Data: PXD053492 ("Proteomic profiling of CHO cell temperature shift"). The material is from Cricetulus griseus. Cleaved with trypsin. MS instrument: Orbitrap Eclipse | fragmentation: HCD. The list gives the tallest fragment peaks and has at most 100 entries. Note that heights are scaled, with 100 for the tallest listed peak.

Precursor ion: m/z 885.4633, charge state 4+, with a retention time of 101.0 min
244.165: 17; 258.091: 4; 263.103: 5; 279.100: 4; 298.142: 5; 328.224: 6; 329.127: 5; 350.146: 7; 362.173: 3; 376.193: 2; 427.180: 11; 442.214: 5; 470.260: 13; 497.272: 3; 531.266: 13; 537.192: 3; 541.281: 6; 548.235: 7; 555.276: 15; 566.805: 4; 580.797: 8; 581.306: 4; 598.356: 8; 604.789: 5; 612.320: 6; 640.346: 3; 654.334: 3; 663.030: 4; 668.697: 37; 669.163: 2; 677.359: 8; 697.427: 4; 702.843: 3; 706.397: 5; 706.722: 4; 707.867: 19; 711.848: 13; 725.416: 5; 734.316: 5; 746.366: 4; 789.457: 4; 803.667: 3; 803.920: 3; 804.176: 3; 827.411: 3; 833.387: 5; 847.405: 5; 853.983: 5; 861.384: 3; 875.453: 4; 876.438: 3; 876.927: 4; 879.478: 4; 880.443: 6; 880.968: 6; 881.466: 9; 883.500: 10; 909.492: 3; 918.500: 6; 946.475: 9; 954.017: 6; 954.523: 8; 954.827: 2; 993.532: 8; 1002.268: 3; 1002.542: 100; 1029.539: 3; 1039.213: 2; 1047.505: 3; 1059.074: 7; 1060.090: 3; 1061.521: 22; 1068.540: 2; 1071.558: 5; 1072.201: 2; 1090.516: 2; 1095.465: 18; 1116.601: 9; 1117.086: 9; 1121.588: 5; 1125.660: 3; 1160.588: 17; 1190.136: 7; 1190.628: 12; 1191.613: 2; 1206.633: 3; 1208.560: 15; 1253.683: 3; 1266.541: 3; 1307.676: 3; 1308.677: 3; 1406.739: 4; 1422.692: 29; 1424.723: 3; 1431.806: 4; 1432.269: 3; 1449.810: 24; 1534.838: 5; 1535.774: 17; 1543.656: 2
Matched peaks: y2+ = 244.165, y4+ = 470.260, y5+ = 598.356, y6+ = 697.427, y7+ = 883.500, y10+ = 1253.683, y12+ = 1449.810, y12++ = 725.416, y13++ = 789.457, y14++ = 853.983, y15++ = 918.500, y16++ = 954.017, y17++ = 1002.542, y17+++ = 668.697, y18++ = 1059.074, y18+++ = 706.397, y19++ = 1116.601, y20++ = 1190.136, y25+++ = 954.827, y28++++ = 803.667, b3+ = 328.224, b6+ = 677.359, b8+ = 875.453, b10+ = 1061.521, b10++ = 531.266, b11+ = 1160.588, b11++ = 580.797, b12+ = 1307.676, b12++ = 654.334, b13+ = 1422.692, b13++ = 711.848, b14+ = 1535.774, y8-H2O++ = 497.272, y12-H2O+ = 1431.806, y15-H2O++ = 909.492, b13-H2O++ = 702.843, precursor-H2O++++ = 880.968, int FD = 263.103, int PAE = 298.142, int PHD = 350.146, int DVF = 362.173, int PAEE = 427.180, int PAEEK = 555.276, y28++++ 13C = 803.920, y28++++ 13C2 = 804.176, y16++ 13C = 954.523, y20++ 13C = 1190.628, b12+ 13C = 1308.677
Suggested sequence: TILPHDPTADVFDIPAEEKPVEIQWVKPEPK
Confidence: 99%
Other contenders: n/a
Chemical formula: C164H252N38O49; Explained intensity: 67%; Backbone bonds with an ion: 19 of 30; Source protein: Ribosome biogenesis protein BRX1 homolog (Brix1, G3HKF6); Species: Cricetulus griseus; Precursor neutral mass: 3537.824 Da; Order not fixed by the main ion series: T1-L3, P4-D6, P7-T8, A9-D10, P20-V21, E22-Q24, P28-E29, P30-K31